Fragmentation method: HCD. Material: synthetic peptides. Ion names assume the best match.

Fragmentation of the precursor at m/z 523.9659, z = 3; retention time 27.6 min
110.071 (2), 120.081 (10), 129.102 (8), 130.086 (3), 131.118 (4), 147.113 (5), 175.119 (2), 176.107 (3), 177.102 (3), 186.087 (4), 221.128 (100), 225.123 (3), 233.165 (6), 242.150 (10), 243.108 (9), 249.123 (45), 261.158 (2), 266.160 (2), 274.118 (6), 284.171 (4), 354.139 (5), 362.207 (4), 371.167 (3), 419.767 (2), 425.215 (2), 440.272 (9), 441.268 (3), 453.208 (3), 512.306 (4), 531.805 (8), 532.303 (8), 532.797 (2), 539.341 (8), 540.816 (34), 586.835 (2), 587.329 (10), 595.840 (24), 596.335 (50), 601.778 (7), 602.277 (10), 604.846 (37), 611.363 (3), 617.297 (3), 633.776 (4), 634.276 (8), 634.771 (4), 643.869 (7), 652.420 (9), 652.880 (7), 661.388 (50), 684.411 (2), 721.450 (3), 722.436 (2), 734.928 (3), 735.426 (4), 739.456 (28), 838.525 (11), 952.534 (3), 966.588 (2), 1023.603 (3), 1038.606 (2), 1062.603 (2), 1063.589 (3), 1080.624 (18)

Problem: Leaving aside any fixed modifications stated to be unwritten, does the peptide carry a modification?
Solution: No reportable modification.

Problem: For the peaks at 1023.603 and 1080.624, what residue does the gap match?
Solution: Measured gap 57.021 versus residue mass 57.021: a match to glycine (G).

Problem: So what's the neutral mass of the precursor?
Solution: 1568.876 Da [(m/z − 1.00728) × 3].

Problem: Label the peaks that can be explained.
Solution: [(147.113, "y_1"), (284.171, "y_2"), (440.272, "y_3"), (539.341, "y_4"), (652.420, "y_5"), (739.456, "y_6"), (838.525, "y_7"), (419.767, "y_7²⁺"), (966.588, "y_8"), (1023.603, "y_9"), (512.306, "y_9²⁺"), (1080.624, "y_10"), (540.816, "y_10²⁺"), (604.846, "y_11²⁺"), (661.388, "y_12²⁺"), (734.928, "y_13²⁺"), (249.123, "b_2"), (362.207, "b_3"), (643.869, "b_12²⁺"), (129.102, "y_1-H2O"), (130.086, "y_1-NH3"), (266.160, "y_2-H2O"), (721.450, "y_6-H2O"), (722.436, "y_6-NH3"), (532.303, "y_10-NH3²⁺"), (595.840, "y_11-H2O²⁺"), (596.335, "y_11-NH3²⁺"), (652.880, "y_12-NH3²⁺"), (221.128, "a_2"), (186.087, "internal QG"), (233.165, "internal FI-CO"), (242.150, "internal IQ"), (243.108, "internal QGG"), (261.158, "internal FI"), (371.167, "internal QGGQ"), (110.071, "imm. H"), (120.081, "imm. F"), (735.426, "y_13²⁺+i")]

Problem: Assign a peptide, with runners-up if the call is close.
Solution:
* TFIQGGQVSLVRHK - 99%

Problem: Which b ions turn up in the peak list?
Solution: b2, b3 and b12.

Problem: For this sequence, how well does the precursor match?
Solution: The theoretical value, m/z 523.9668, yields a relative error of -1.8 ppm.

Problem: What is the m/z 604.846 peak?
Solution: The ion y_11²⁺ gives the peak at m/z 604.846; it corresponds to the last 11 residues (QGGQVSLVRHK), charge 2+.